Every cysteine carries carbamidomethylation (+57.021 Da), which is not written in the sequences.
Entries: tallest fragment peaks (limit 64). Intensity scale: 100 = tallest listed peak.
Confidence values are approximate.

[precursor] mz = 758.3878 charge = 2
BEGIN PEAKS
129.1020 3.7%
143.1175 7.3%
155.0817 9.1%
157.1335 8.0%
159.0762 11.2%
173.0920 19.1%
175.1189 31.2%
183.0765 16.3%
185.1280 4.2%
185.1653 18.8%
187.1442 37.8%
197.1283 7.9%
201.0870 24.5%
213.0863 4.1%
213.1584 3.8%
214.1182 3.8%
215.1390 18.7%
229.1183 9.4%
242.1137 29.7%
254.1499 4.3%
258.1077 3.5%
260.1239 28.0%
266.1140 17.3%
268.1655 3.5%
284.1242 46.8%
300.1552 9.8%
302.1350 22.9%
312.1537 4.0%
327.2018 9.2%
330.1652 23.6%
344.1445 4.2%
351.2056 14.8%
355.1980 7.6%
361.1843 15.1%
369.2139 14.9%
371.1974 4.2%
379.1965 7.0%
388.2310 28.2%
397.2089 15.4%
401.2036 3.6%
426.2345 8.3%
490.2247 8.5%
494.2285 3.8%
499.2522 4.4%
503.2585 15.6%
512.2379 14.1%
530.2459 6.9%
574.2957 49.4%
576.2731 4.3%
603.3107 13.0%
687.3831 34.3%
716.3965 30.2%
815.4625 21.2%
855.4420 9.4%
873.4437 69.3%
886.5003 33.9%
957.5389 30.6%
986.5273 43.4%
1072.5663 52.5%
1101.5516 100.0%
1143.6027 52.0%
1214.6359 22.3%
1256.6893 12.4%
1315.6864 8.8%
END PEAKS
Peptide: EATIDLDAIADNVR, 99%
Elemental formula: C63H106N18O25
Bond coverage: 10 of 13
Measured neutral mass: 1514.761 Da
What each peak is:
1101.5516	y10+
873.4437	y8+
574.2957	y5+
284.1242	b3-H2O+
986.5273	y9+
187.1442	TI-CO internal
687.3831	y6+
175.1189	y1+
388.2310	y3+
201.0870	b2+
330.1652	TID internal
302.1350	b3+
1214.6359	y11+
173.0920	a2+
215.1390	TI internal
183.0765	b2-H2O+
503.2585	y4+
397.2089	b4-H2O+
512.2379	b5-H2O+
300.1552	LDA internal
229.1183	ID internal
1315.6864	y12+
157.1335	AI-CO internal
197.1283	TI-H2O internal
530.2459	b5+
185.1280	AI internal
344.1445	DLD internal
312.1537	TID-H2O internal
214.1182	NV internal
401.2036	ATID internal
Likely also present: TGTLADAAVLIEGER, 2+, precursor 758.41. Ions: b2+ 159.0762, b3+ 260.1239, y3+ 361.1843, y4+ 490.2247, y5+ 603.3107, y6+ 716.3965, y7+ 815.4625, y8+ 886.5003, y9+ 957.5389, y10+ 1072.5663, y11+ 1143.6027, y12+ 1256.6893

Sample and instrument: Sample: Microbacterium sp. Recorded for this sample: strain: HG3. For digestion, trypsin was used. The peptides were measured on Q Exactive HF.